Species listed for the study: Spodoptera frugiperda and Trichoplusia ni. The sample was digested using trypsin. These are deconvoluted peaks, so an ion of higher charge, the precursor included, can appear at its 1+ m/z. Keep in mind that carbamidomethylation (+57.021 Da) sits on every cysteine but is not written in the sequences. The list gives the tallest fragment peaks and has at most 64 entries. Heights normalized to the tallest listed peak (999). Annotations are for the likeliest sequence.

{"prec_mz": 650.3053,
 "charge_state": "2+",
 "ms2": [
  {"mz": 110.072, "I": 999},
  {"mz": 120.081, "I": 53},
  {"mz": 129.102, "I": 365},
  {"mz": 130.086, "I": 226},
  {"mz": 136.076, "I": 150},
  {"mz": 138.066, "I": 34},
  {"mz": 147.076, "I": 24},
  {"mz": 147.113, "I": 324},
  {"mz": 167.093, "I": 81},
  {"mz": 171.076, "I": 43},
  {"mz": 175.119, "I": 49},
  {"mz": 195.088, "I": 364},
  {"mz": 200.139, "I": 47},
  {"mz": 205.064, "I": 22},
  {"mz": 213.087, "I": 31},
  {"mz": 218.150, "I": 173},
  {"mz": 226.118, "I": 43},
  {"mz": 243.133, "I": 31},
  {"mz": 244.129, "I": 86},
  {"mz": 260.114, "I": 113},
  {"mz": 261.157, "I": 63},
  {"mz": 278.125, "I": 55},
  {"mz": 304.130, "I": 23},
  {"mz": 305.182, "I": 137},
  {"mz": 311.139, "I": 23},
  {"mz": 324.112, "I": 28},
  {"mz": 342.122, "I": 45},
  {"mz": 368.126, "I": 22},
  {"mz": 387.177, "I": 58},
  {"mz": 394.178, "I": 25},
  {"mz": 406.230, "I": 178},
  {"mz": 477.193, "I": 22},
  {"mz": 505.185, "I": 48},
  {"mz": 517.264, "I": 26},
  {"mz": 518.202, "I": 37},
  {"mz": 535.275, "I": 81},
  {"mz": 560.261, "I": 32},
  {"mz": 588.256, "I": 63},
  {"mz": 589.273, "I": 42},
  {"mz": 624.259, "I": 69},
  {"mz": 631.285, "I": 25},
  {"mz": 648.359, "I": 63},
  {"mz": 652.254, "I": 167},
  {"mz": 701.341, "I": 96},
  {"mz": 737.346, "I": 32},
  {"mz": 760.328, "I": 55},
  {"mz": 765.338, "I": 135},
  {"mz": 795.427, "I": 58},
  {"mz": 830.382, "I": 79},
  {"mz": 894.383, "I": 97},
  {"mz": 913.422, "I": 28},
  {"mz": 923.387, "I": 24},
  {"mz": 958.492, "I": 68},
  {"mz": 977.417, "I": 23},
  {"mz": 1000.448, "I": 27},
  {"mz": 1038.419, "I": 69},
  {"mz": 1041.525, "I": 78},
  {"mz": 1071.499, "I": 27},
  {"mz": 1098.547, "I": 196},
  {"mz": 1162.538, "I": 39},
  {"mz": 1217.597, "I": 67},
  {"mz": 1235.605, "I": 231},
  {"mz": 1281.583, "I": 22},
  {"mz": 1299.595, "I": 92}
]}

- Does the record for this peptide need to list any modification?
  Yes. Modification list: oxidation on M3.

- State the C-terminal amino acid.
  It is lysine (K).

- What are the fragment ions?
  y1 = 147.113 | y2 = 218.150 | y3 = 305.182 | y4 = 406.230 | y5 = 535.275 | y6 = 648.359 | y7 = 795.427 | y8 = 958.492 | y10 = 1162.538 | b2 = 195.088 | b3 = 342.122 | b4 = 505.185 | b5 = 652.254 | b6 = 765.338 | b7 = 894.383 | y1-18 = 129.102 | y1-17 = 130.086 | y2-18 = 200.139 | y5-18 = 517.264 | y9-64 = 1041.525 | y10-64 = 1098.547 | b3-64 = 278.125 | b3-18 = 324.112 | b5-64 = 588.256 | b6-64 = 701.341 | b7-64 = 830.382 | b8-18 = 977.417 | a2 = 167.093 | a4 = 477.193 | a5 = 624.259 | a6 = 737.346 | internal GM[Oxidation] = 205.064 | internal LE = 243.133 | internal YF = 311.139 | internal GM[Oxidation]Y = 368.126 | imm(H) = 110.072 | imm(F) = 120.081 | imm(Y) = 136.076

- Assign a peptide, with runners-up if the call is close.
  HGM[Oxidation]YFLETSAK
Match confidence: near certain, 99%

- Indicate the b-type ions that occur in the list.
  b2, b3, b4, b5, b6 and b7.

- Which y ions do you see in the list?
  y1, y2, y3, y4, y5, y6, y7, y8 and y10.

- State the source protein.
  Coronin (SFRICE_010396, A0A2H1UZY6, Spodoptera frugiperda), residues 141 to 151 (not unique: other genes encoding it, 2).

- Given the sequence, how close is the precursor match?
  The calculated m/z comes out at 650.3055, for an error of -0.4 ppm.